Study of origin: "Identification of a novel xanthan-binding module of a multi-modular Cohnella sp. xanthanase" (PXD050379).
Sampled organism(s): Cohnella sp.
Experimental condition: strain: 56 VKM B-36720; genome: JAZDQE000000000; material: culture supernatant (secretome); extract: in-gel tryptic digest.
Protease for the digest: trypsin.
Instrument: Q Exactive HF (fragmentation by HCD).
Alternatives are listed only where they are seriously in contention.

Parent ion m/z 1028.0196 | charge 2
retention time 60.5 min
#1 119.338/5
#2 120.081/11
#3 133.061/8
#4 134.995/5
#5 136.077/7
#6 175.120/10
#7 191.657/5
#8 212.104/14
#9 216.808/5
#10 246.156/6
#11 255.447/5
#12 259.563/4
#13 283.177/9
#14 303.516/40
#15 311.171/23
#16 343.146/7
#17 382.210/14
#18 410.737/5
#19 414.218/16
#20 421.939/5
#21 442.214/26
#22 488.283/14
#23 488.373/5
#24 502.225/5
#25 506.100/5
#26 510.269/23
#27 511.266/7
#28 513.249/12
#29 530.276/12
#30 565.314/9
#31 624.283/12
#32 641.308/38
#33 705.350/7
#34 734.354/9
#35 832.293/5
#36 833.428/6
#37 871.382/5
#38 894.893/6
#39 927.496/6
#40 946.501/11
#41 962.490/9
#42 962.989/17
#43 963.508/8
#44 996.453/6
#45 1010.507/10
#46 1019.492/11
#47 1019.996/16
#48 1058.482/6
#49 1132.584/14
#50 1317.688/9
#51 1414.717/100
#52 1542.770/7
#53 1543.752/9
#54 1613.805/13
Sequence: MPGGVAQPGQWLVMDELAR [very strong]
Calculated mass: 2054.0078 Da | Precursor mass error: +8.2 ppm | Bond coverage: 12 of 18 | Protein: Sulfite reductase [NADPH] hemoprotein beta-component (cysI, A0ABT6THZ5) | Neutral mass: 2054.025 Da | Stretches of unproven order: P2-G4, P8-Q10, M14-D15, E16-L17
Labelled peaks:
* 175.120 = y_1
* 246.156 = y_2
* 488.283 = y_4
* 734.354 = y_6
* 833.428 = y_7
* 946.501 = y_8
* 1132.584 = y_9
* 1414.717 = y_12
* 1542.770 = y_13
* 1613.805 = y_14
* 962.490 = y_18 2+
* 343.146 = b_4
* 442.214 = b_5
* 513.249 = b_6
* 641.308 = b_7
* 624.283 = b_7-NH3
* 414.218 = a_5
* 1019.492 = p-NH3 2+
* 212.104 = PGG internal
* 311.171 = PGGV internal
* 382.210 = PGGVA internal
* 510.269 = PGGVAQ internal
* 530.276 = WLVM internal
* 962.989 = y_18 2+ iso1
* 1019.996 = p-NH3 2+ iso1